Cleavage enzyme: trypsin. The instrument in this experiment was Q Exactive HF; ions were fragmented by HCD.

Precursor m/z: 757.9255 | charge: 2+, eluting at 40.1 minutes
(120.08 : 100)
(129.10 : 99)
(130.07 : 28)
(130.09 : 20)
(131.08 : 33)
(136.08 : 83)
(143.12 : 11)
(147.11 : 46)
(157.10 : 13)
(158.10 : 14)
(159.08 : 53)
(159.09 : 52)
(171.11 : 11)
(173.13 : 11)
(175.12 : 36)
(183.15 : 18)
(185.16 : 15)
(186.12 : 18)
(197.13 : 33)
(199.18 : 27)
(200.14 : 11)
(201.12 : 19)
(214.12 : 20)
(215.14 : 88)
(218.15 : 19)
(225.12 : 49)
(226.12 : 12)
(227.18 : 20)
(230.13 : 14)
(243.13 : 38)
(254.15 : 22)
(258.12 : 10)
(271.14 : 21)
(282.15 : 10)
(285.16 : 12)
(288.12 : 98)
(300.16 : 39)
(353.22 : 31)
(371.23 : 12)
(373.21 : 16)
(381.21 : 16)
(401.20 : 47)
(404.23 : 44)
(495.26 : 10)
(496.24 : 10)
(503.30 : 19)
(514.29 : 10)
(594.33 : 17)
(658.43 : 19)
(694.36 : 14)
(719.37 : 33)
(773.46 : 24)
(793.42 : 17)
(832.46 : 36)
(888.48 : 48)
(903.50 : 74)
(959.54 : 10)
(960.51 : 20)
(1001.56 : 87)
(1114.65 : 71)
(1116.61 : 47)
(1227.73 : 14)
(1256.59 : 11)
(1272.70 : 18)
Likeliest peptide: SAEIILDDLEKLR
Certainty: almost certain, 99%
Modifications: none; Monoisotopic mass: 1513.8352 Da; Precursor mass error: +0.8 ppm; Share of listed intensity explained: 29%; Bonds covered: 8 of 12; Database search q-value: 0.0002; Residues the ladder does not order: S1-A2, L9-L12
Peak annotations:
(120.08 : 100) unassigned
(129.10 : 99) unassigned
(130.07 : 28) unassigned
(130.09 : 20) unassigned
(131.08 : 33) a2
(136.08 : 83) unassigned
(143.12 : 11) unassigned
(147.11 : 46) unassigned
(157.10 : 13) unassigned
(158.10 : 14) y1-NH3
(159.08 : 53) b2
(159.09 : 52) unassigned
(171.11 : 11) unassigned
(173.13 : 11) unassigned
(175.12 : 36) y1
(183.15 : 18) unassigned
(185.16 : 15) unassigned
(186.12 : 18) unassigned
(197.13 : 33) unassigned
(199.18 : 27) unassigned
(200.14 : 11) unassigned
(201.12 : 19) unassigned
(214.12 : 20) unassigned
(215.14 : 88) unassigned
(218.15 : 19) unassigned
(225.12 : 49) unassigned
(226.12 : 12) unassigned
(227.18 : 20) unassigned
(230.13 : 14) unassigned
(243.13 : 38) unassigned
(254.15 : 22) unassigned
(258.12 : 10) unassigned
(271.14 : 21) unassigned
(282.15 : 10) unassigned
(285.16 : 12) unassigned
(288.12 : 98) b3
(300.16 : 39) unassigned
(353.22 : 31) unassigned
(371.23 : 12) unassigned
(373.21 : 16) a4
(381.21 : 16) unassigned
(401.20 : 47) b4
(404.23 : 44) unassigned
(495.26 : 10) unassigned
(496.24 : 10) unassigned
(503.30 : 19) unassigned
(514.29 : 10) b5
(594.33 : 17) unassigned
(658.43 : 19) y5
(694.36 : 14) unassigned
(719.37 : 33) unassigned
(773.46 : 24) y6
(793.42 : 17) unassigned
(832.46 : 36) unassigned
(888.48 : 48) y7
(903.50 : 74) unassigned
(959.54 : 10) unassigned
(960.51 : 20) unassigned
(1001.56 : 87) y8
(1114.65 : 71) y9
(1116.61 : 47) unassigned
(1227.73 : 14) y10
(1256.59 : 11) unassigned
(1272.70 : 18) unassigned